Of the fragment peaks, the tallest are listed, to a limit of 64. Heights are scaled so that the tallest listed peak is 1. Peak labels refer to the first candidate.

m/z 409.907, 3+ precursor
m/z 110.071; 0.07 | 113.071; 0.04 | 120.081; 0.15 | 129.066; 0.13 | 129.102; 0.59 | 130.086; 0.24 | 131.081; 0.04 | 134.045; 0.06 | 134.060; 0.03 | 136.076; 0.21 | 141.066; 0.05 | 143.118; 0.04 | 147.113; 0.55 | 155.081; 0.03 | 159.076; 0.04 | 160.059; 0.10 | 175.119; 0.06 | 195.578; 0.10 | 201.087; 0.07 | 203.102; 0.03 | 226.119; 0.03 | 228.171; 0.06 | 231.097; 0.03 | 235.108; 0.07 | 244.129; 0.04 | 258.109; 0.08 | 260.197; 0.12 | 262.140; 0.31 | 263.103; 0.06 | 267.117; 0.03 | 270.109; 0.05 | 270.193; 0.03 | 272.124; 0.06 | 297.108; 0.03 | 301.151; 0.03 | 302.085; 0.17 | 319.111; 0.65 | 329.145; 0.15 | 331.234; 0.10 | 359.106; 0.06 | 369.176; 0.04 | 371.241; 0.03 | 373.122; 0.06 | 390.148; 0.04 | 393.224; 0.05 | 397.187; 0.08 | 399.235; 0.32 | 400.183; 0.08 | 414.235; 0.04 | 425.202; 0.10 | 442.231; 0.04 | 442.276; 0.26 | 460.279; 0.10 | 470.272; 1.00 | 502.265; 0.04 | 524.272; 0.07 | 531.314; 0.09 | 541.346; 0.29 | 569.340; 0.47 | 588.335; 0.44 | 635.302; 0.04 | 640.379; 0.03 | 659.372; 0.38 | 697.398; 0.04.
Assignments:
147.113  y1
260.197  y2
331.234  y3
460.279  y4
531.314  y5
588.335  y6
659.372  y7
270.193  b2
399.235  b3
470.272  b4
569.340  b5
640.379  b6
697.398  b7
129.102  y1-H2O
130.086  y1-NH3
371.241  a3
442.276  a4
541.346  a5
129.066  internal-AG
201.087  internal-EA
258.109  internal-GAE
272.124  internal-AEA
329.145  internal-AGAE
Match: RIEAVAGAEALK
Estimated probability: 99%
Competing matches: none
Monoisotopic mass: 1226.6983 Da
Intensity explained: 63%
Bonds covered: 10 of 11
Measured neutral mass: 1226.699 Da

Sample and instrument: The proteins underwent trypsin digestion. Spectra were recorded on Orbitrap Exploris 480 using HCD fragmentation.